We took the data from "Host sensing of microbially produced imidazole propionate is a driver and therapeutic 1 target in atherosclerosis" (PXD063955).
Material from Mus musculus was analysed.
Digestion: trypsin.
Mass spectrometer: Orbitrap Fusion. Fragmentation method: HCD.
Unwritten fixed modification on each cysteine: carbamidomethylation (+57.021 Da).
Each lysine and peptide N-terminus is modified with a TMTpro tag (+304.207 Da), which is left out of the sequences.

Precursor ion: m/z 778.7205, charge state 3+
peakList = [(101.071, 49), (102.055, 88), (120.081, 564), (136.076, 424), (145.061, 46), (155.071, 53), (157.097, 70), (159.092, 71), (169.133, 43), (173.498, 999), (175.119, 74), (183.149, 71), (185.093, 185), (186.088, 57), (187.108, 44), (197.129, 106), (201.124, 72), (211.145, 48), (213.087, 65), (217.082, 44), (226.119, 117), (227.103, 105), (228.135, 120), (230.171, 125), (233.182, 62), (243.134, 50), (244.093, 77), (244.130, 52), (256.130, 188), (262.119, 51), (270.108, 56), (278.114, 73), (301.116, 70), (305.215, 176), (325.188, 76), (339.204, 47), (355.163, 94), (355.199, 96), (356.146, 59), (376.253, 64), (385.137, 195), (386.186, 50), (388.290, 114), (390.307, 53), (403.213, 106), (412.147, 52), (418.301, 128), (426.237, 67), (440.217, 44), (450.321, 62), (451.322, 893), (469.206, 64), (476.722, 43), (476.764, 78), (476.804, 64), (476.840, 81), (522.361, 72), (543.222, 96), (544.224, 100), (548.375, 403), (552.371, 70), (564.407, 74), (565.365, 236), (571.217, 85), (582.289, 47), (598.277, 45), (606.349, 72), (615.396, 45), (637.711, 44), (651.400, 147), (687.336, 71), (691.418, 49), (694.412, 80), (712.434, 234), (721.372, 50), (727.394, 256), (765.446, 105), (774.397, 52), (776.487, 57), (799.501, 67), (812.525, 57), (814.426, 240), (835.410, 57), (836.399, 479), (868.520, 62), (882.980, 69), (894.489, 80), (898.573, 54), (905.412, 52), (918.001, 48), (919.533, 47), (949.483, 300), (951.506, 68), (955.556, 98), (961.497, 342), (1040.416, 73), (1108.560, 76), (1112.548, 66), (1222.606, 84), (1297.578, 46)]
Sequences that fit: {"ATEN(+0.98)DIYNFFSPLNPMR": "very high"}
Modifications: deamidation on N4; Theoretical neutral mass: 2333.1323 Da; Intensity explained: 30%; Bonds covered: 12 of 16; From protein: Heterogeneous nuclear ribonucleoprotein H2 (Hnrnph2, P70333); Location: 300-316; Taxon: Mus musculus; Neutral mass: 2333.140 Da
Fragment matches: {"175.119": "y1", "403.213": "y3", "727.394": "y6", "814.426": "y7", "961.497": "y8", "1108.560": "y9", "1222.606": "y10", "376.253": "b1", "606.349": "b3", "721.372": "b4", "836.399": "b5", "949.483": "b6", "1112.548": "b7", "386.186": "y3-NH3", "325.188": "int PLN", "102.055": "imm. E", "120.081": "imm. F", "136.076": "imm. Y", "305.215": "cleaved tag"}